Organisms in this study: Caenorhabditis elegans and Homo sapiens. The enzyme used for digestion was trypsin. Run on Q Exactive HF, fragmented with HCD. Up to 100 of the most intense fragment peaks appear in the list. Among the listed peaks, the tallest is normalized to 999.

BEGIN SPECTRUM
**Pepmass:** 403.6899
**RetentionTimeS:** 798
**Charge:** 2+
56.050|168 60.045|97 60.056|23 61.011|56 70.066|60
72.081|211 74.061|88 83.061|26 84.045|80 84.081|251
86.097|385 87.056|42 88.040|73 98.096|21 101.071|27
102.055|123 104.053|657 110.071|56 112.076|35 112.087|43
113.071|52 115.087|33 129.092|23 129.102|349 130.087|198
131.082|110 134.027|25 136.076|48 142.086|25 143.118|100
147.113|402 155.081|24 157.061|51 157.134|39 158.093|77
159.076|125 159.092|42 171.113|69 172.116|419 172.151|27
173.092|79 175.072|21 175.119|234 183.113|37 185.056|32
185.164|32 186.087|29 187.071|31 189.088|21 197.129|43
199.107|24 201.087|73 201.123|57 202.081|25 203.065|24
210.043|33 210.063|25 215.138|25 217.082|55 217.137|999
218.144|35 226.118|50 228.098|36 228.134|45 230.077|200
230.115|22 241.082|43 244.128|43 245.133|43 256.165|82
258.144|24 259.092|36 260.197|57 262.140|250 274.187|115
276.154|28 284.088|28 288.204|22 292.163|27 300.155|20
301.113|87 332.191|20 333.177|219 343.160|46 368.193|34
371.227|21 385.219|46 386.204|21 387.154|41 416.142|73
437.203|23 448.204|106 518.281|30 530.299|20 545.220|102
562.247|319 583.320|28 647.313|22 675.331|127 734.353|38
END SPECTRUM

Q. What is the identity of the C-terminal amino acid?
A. K = lysine.

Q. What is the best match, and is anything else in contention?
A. MINDADK
Confidence in the match: very strong, 99%
Other possibilities: -

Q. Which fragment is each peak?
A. 84.081 imm(K-NH3), 86.097 imm(L/I), 87.056 imm(N), 88.040 imm(D), 104.053 imm(M), 129.102 y1-H2O, 130.087 y1-NH3, 147.113 y1, 159.076 internal-DA-CO, 187.071 internal-DA, 202.081 internal-ND-CO, 217.137 a2, 228.134 internal-IN, 230.077 internal-ND, 244.128 y2-H2O, 245.133 b2, 262.140 y2, 301.113 internal-NDA, 333.177 y3, 343.160 internal-IND, 416.142 internal-NDAD, 448.204 y4, 545.220 y5-NH3, 562.247 y5, 675.331 y6

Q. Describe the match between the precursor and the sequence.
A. Calculated m/z 403.6893 implies an error of +1.5 ppm.

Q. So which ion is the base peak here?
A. The signal at m/z 217.137 is annotated a2: the first 2 residues (MI), charge 1+, minus CO.

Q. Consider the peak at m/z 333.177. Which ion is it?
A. The ion observed at m/z 333.177 is y3. It represents the last 3 residues (ADK), charge 1+.